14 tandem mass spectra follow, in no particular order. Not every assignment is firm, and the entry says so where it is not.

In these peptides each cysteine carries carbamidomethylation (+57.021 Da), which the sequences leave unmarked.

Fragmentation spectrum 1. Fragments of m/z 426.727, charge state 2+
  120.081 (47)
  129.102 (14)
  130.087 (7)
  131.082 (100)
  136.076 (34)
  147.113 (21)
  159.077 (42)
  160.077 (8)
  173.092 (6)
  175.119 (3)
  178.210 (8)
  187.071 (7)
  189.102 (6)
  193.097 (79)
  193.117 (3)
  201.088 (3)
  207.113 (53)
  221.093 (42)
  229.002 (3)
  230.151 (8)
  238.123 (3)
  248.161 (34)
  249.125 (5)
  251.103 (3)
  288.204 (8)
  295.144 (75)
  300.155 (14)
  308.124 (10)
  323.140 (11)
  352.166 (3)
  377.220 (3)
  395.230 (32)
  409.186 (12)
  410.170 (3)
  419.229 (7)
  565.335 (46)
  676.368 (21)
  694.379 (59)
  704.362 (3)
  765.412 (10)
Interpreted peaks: immonium F = 120.081; y1-H2O+ = 129.102; y1-NH3+ = 130.087; a2+ = 131.082; y1+ = 147.113; b2+ = 159.077; int. AE-CO = 173.092; int. EG = 187.071; int. AE = 201.088; y2-H2O+ = 230.151; y2+ = 248.161; int. FT = 249.125; int. EGL = 300.155; y3-H2O+ = 377.220; y3+ = 395.230; int. GLFT = 419.229; y5+ = 565.335; y6-H2O+ = 676.368; y6+ = 694.379; y7+ = 765.412
Call: SAEGLFTK (prob. 95%)
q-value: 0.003; Precursor neutral mass: 851.439 Da; Order not shown by the fragments: G4-L5

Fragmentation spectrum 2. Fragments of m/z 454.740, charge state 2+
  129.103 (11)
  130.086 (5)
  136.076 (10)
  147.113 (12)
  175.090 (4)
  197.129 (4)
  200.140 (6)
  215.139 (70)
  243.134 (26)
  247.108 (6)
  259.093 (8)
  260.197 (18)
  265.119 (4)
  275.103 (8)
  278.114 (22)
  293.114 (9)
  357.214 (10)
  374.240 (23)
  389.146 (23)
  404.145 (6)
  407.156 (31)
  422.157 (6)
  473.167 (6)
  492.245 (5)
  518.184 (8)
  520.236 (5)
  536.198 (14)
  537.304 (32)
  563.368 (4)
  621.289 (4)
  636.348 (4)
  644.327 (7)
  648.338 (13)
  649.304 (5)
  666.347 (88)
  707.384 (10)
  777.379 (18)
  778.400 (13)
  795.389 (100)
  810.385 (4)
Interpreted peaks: y1-H2O+ = 129.103; y1-NH3+ = 130.086; immonium Y = 136.076; y1+ = 147.113; a2+ = 215.139; b2+ = 243.134; int. EE = 259.093; y2+ = 260.197; int. EY-CO = 265.119; int. EY-H2O = 275.103; int. YN = 278.114; int. EY = 293.114; y3-NH3+ = 357.214; y3+ = 374.240; int. EYN-H2O = 389.146; int. EEY-H2O = 404.145; int. EYN = 407.156; int. EEY = 422.157; int. EEYN = 536.198; y4+ = 537.304; y5-H2O+ = 648.338; y5+ = 666.347; y6-H2O+ = 777.379; y6+ = 795.389
Call: LEEYNIK (prob. 98%)
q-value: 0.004; Precursor neutral mass: 907.465 Da; Order not shown by the fragments: none

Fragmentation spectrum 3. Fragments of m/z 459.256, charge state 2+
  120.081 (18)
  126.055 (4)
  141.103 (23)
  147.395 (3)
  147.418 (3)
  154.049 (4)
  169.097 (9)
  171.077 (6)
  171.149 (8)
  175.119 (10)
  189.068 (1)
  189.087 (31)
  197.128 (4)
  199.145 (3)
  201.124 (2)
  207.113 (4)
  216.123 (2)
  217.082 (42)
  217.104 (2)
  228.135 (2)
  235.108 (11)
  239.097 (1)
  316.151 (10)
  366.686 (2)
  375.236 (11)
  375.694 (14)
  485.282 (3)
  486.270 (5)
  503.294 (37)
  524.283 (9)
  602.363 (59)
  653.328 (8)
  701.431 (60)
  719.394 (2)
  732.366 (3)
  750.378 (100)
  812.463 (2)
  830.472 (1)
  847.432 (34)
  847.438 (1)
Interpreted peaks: int. VV-CO = 171.149; y1+ = 175.119; a2+ = 189.087; int. VV = 199.145; int. SI = 201.124; b2+ = 217.082; int. VQ = 228.135; b3+ = 316.151; y3+ = 375.236; y4-H2O+ = 485.282; y4-NH3+ = 486.270; y4+ = 503.294; y5+ = 602.363; y6+ = 701.431; y7-H2O+ = 812.463; y7+ = 830.472
Call: SEVVQSIR (prob. 98%)
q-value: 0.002; Precursor neutral mass: 916.497 Da; Order not shown by the fragments: S6-I7

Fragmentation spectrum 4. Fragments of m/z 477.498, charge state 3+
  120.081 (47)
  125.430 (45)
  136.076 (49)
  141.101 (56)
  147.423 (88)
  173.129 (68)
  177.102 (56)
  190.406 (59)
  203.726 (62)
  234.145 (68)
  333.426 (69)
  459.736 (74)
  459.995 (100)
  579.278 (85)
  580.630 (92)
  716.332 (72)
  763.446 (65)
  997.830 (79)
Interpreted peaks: none
Call: no confident match
Precursor neutral mass: 1429.472 Da

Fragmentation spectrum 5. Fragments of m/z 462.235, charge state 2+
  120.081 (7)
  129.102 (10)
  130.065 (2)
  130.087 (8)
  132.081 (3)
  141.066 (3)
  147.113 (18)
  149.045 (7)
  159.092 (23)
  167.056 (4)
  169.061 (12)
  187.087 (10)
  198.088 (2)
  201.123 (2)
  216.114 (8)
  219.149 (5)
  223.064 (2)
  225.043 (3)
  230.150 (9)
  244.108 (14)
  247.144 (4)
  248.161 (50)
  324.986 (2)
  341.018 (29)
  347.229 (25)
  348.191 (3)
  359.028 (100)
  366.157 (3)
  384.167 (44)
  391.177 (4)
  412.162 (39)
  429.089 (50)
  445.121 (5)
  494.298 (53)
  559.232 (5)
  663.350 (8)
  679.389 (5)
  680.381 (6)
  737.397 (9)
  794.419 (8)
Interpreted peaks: immonium F = 120.081; y1-H2O+ = 129.102; y1-NH3+ = 130.087; y1+ = 147.113; immonium W = 159.092; b2-H2O+ = 169.061; int. VT = 201.123; int. GW-CO = 216.114; int. FV-CO = 219.149; y2-H2O+ = 230.150; int. GW = 244.108; int. FV = 247.144; y2+ = 248.161; y3+ = 347.229; int. FVT = 348.191; int. GWF = 391.177; b4-H2O+ = 412.162; y4+ = 494.298; b5-H2O+ = 559.232; y5-NH3+ = 663.350; y5+ = 680.381; y6+ = 737.397; y7+ = 794.419
Call: EGGWFVTK (prob. 99%)
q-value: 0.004; Precursor neutral mass: 922.455 Da; Order not shown by the fragments: none

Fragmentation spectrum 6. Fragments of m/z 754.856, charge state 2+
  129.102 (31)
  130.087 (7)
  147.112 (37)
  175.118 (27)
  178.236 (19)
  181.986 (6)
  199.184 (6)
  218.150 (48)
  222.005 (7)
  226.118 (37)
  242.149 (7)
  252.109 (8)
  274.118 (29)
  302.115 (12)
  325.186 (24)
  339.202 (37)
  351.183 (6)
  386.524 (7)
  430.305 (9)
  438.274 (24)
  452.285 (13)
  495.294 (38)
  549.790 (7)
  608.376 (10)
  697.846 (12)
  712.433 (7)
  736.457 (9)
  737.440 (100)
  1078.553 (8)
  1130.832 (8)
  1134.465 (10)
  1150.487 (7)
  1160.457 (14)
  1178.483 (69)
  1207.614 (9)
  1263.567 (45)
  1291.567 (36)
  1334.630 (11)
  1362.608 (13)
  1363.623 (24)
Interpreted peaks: y1-H2O+ = 129.102; y1-NH3+ = 130.087; y1+ = 147.112; y2+ = 218.150; a2+ = 274.118; b2+ = 302.115; y9+ = 1078.553; a9+ = 1150.487; b9-H2O+ = 1160.457; b9+ = 1178.483; y10+ = 1207.614; a10+ = 1263.567; b10+ = 1291.567; b11+ = 1362.608
Call: DWETEREMTIAK (prob. 85%)
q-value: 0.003; Precursor neutral mass: 1507.697 Da; Order not shown by the fragments: D1-W2, T4-T9

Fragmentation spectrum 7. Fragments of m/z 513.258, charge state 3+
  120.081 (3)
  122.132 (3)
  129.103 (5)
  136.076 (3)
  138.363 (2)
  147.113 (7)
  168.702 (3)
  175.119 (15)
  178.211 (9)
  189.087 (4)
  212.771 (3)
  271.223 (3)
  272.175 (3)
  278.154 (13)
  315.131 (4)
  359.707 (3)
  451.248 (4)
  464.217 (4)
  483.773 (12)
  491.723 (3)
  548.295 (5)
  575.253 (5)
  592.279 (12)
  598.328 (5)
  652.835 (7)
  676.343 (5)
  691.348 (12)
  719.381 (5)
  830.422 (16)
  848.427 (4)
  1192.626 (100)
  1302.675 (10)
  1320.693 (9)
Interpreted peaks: none
Call: no peptide assigned
Precursor neutral mass: 1536.752 Da

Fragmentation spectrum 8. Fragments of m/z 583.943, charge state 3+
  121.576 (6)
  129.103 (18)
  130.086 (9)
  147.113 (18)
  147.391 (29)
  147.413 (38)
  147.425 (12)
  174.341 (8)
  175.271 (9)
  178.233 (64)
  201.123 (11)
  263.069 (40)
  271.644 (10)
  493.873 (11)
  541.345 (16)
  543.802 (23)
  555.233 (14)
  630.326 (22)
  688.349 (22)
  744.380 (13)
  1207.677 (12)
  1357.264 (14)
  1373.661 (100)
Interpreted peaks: none
Call: none found
Precursor neutral mass: 1748.807 Da

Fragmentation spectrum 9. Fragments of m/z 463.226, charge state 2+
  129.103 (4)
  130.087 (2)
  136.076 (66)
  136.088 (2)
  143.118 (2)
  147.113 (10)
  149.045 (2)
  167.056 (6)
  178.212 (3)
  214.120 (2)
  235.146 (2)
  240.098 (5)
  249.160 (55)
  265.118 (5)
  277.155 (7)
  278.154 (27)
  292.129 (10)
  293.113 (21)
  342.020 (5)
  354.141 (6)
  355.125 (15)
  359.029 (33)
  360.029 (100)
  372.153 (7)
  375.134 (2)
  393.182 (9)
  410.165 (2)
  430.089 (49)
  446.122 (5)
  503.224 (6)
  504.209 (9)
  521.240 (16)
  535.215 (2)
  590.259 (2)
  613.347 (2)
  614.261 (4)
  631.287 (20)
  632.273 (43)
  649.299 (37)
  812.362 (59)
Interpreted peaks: y1-H2O+ = 129.103; y1-NH3+ = 130.087; immonium Y = 136.076; y1+ = 147.113; a2+ = 249.160; b2+ = 277.155; y2+ = 278.154; int. YQ = 292.129; int. QQD = 372.153; int. QDM = 375.134; y3+ = 393.182; y4-H2O+ = 503.224; y4-NH3+ = 504.209; y4+ = 521.240; int. YQQD = 535.215; y5-H2O+ = 631.287; y5-NH3+ = 632.273; y5+ = 649.299; y6+ = 812.362
Call: LYQQDMK (prob. 98%)
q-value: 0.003; Precursor neutral mass: 924.437 Da; Order not shown by the fragments: none

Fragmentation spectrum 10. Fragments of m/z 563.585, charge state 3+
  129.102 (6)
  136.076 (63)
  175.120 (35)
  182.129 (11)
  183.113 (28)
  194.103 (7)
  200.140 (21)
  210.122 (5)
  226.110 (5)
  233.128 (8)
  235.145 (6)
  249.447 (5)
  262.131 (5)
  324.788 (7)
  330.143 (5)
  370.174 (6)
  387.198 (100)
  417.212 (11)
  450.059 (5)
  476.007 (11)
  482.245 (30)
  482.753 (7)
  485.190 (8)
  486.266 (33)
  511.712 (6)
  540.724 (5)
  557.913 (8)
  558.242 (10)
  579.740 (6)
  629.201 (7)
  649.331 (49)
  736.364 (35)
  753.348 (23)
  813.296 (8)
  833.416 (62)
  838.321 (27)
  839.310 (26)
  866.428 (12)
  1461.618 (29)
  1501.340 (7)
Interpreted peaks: none
Call: no peptide assigned
Precursor neutral mass: 1687.733 Da

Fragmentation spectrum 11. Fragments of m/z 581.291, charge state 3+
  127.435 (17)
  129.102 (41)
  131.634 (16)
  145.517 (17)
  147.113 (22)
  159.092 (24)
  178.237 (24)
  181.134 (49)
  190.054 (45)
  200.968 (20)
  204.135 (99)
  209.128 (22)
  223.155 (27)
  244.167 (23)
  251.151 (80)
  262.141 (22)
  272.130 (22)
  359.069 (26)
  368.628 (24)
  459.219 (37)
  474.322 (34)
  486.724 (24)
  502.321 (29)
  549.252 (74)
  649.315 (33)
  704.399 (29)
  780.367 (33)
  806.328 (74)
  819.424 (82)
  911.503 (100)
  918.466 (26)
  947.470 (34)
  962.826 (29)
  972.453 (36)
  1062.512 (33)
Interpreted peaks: none
Call: none found
Precursor neutral mass: 1740.851 Da

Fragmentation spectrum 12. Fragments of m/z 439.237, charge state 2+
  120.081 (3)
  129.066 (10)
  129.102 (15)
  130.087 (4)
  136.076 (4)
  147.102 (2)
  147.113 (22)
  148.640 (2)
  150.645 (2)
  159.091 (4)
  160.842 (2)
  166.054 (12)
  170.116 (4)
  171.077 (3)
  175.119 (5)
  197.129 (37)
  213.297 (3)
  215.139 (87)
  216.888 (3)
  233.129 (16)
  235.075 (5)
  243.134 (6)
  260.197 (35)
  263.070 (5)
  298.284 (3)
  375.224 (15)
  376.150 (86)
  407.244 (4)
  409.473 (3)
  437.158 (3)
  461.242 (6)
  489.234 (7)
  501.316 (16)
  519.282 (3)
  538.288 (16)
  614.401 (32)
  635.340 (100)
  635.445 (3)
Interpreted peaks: y1-H2O+ = 129.102; y1-NH3+ = 130.087; immonium Y = 136.076; y1+ = 147.113; a2+ = 215.139; b2+ = 243.134; y2+ = 260.197; y3+ = 375.224; int. PYD = 376.150; int. IPYD = 489.234; y4+ = 538.288; y5+ = 635.340
Call: EIPYDIK (prob. 90%)
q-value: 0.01; Precursor neutral mass: 876.459 Da; Order not shown by the fragments: E1-I2

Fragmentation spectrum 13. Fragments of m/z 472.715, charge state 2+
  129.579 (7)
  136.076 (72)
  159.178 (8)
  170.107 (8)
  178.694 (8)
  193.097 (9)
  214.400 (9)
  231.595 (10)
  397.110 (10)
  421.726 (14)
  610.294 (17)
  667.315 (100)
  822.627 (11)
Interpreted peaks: immonium Y = 136.076; y5+ = 610.294; y6+ = 667.315
Call: GGYGSQGYR (prob. 85%)
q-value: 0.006; Precursor neutral mass: 943.415 Da; Order not shown by the fragments: G1-Y3, S5-R9

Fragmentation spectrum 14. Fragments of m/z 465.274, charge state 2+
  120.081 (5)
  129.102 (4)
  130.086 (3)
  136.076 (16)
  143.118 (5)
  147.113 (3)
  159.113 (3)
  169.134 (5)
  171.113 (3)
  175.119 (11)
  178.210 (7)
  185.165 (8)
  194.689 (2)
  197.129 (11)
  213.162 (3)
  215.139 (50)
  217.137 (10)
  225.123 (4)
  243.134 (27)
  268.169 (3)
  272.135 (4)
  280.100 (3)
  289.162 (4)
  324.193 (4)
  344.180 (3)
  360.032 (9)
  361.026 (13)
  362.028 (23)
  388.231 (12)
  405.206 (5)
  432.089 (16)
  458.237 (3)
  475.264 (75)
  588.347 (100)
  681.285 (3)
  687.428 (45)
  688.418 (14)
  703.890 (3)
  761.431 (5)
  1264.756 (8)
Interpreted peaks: y1+ = 175.119; int. LV-CO = 185.165; int. LV = 213.162; a2+ = 215.139; b2-H2O+ = 225.123; b2+ = 243.134; y2-NH3+ = 272.135; y2+ = 289.162; b3-H2O+ = 324.193; y3+ = 388.231; y4-NH3+ = 458.237; y4+ = 475.264; y5+ = 588.347
Call: ELVLSVNR (prob. 98%)
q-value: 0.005; Precursor neutral mass: 928.533 Da; Order not shown by the fragments: E1-L2

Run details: The study covers Spodoptera frugiperda and Trichoplusia ni. Protease for the digest: trypsin. Charge deconvolution was applied to those fragments whose charge was readable.